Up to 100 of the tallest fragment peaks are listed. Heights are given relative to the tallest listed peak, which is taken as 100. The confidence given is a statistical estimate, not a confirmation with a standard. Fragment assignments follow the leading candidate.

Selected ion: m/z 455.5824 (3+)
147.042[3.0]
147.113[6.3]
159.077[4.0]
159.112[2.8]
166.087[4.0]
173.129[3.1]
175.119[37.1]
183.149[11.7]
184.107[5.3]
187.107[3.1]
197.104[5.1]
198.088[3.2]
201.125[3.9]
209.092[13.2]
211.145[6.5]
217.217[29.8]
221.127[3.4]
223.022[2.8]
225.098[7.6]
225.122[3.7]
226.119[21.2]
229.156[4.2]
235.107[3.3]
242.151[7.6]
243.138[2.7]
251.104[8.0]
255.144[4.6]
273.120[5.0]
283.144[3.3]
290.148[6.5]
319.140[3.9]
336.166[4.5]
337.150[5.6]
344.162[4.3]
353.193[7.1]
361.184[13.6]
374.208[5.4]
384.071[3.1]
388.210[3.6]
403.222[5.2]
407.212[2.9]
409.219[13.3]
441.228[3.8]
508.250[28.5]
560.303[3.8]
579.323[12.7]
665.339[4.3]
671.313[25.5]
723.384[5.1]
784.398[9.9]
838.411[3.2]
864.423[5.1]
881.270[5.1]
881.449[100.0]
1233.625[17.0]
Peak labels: 175.12 (y1), 183.15 (int(PL-CO)), 211.15 (int(PL)), 225.12 (b2-NH3), 242.15 (b2), 273.12 (y2-NH3), 290.15 (y2), 361.18 (y3), 374.21 (int(PLY)), 441.23 (y7++), 508.25 (y4), 671.31 (y5), 784.40 (y6), 864.42 (y7-NH3), 881.45 (y7), 1233.63 (y10-H2O)
First choice: IQNKPLYFADR, secure, 99%
Calculated monoisotopic mass: 1363.7248 Da
Precursor mass error: +0.4 ppm
Explained intensity: 55%
Bonds covered: 8 of 10
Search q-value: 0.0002
Protein: Annexin A2 (ANXA2, P07355)
Position in protein: 263-273
Neutral mass: 1363.725 Da

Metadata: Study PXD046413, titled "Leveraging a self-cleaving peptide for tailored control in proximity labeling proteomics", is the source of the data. Organism of origin: Homo sapiens. The sample: material: cells; extract: streptavidin pull-down of biotinylated proteins. Digested with trypsin. The experiment used Q Exactive HF as its mass spectrometer. Processing: isotope clusters collapsed and converted to charge 1; other peaks left as measured.